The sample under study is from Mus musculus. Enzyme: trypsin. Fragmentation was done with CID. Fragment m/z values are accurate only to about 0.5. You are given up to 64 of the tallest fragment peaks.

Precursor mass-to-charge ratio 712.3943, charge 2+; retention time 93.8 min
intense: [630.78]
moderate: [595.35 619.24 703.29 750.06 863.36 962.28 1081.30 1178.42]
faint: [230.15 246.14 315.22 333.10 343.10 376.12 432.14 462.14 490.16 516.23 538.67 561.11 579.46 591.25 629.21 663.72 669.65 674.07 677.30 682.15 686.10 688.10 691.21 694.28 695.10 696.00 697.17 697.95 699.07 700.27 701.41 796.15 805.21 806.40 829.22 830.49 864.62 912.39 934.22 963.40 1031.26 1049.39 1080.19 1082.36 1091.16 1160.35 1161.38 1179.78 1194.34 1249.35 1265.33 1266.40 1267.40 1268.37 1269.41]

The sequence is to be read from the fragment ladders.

Charge 2+ and m/z 712.3943 put the neutral mass of the precursor at 1422.774 Da.

The y ladder begins at 19.018 (water plus a proton) and is read from the C-terminus:
y2 246.14: +227.12 = tentatively A + R, or L/I + N, or Q + V, order unknown
y 561.11: +314.97 = tentatively E + W, order unknown
y 674.07: +112.96 = L/I
y 805.21: +131.14 = M
y 934.22: +129.01 = E
y 1081.30: +147.08 = F
Delta (MH+ - last y): 342.48 = L/I with the terminal +229.16

b series | from N-terminus | start H+ (1.007):
b1 343.10: +342.09 = L/I with the terminal +229.16
b2 490.16: +147.06 = F
b3 619.24: +129.08 = E
b4 750.06: +130.82 = M
b5 863.36: +113.30 = L/I
b6 962.28: +98.92 = V
b7 1049.39: +87.11 = S
b8 1178.42: +129.03 = E
b9 1249.35: +70.93 = A
The whole peptide (MH+ - H2O) lies 156.42 above the last b ion, matching R

Calculated mass 1422.774 Da; matched peptide (tmt)-LFEMLVSEAR. The mass differences alone cannot distinguish L from I.

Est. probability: 0.99
Matched peaks: 246.14 = y2; 561.11 = y5; 674.07 = y6; 805.21 = y7; 934.22 = y8; 1081.30 = y9; 343.10 = b1; 490.16 = b2; 619.24 = b3; 750.06 = b4; 863.36 = b5; 962.28 = b6; 1049.39 = b7; 1178.42 = b8; 1249.35 = b9; 1160.35 = b8-H2O; 315.22 = a1; 703.29 = prec-H2O 2+; 806.40 = y7 isotope; 963.40 = b6 isotope; 1082.36 = y9 isotope; 1161.38 = b8-H2O isotope